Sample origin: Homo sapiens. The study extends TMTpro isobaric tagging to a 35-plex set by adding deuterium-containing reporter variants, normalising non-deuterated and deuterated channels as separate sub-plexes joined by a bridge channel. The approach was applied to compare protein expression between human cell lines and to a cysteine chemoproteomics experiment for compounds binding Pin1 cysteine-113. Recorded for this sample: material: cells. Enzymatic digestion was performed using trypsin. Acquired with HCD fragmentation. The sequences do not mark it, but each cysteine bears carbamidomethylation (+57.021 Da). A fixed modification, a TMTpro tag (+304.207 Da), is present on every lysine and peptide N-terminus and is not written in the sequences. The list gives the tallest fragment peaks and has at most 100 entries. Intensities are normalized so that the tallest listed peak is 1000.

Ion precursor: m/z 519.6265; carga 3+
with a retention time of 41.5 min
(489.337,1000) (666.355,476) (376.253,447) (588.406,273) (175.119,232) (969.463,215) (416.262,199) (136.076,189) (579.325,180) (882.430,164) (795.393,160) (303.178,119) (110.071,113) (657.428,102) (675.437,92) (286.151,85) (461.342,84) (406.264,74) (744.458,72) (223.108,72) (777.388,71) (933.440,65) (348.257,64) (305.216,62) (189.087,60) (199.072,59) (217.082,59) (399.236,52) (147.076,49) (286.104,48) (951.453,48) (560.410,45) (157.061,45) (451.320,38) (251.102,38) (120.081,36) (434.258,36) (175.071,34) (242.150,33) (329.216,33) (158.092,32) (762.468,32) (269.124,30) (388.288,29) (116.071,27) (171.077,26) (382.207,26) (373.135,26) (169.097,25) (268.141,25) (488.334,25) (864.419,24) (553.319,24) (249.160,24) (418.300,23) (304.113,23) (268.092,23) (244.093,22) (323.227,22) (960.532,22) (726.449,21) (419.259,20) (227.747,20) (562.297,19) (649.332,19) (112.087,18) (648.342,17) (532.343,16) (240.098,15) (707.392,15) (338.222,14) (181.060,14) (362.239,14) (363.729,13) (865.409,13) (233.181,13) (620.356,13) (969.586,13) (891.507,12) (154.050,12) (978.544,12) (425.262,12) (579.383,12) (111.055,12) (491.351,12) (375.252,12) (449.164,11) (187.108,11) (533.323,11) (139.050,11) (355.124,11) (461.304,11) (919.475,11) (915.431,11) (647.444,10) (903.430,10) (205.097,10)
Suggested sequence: ALVSSESYLQR (confidence 99%)
Mods: only the fixed ones | Elemental formula: C62[13C]7H114N16[15N]2O22 | Error: +3.0 ppm | Bonds covered: 10 of 10 | Source protein: Rho guanine nucleotide exchange factor 5 (ARHGEF5, Q12774) | Taxon: Homo sapiens | Residues the ladder does not order: none
Labelled peaks:
ion	m/z
b2	489.337
y5	666.355
b1	376.253
b3	588.406
y1	175.119
y8	969.463
y3	416.262
Imm-Y	136.076
y4	579.325
y7	882.430
y6	795.393
y2	303.178
b4-H2O	657.428
b4	675.437
y2-NH3	286.151
a2	461.342
b5-H2O	744.458
SY-CO internal	223.108
y6-H2O	777.388
a1	348.257
cleaved tag	305.216
SE-CO internal	189.087
SE-H2O internal	199.072
SE internal	217.082
y3-NH3	399.236
SS-CO internal	147.076
SSE-H2O internal	286.104
y8-H2O	951.453
a3	560.410
SS-H2O internal	157.061
SY internal	251.102
SS internal	175.071
LQ internal	242.150
y1-NH3	158.092
b5	762.468
VS-H2O internal	169.097
y7-H2O	864.419
SSE internal	304.113
b7-H2O	960.532
y4-NH3	562.297
y5-NH3	649.332
Imm-R-NH3	112.087
y5-H2O	648.342
y7-NH3	865.409
b6	891.507
b7	978.544
VS internal	187.108
a4	647.444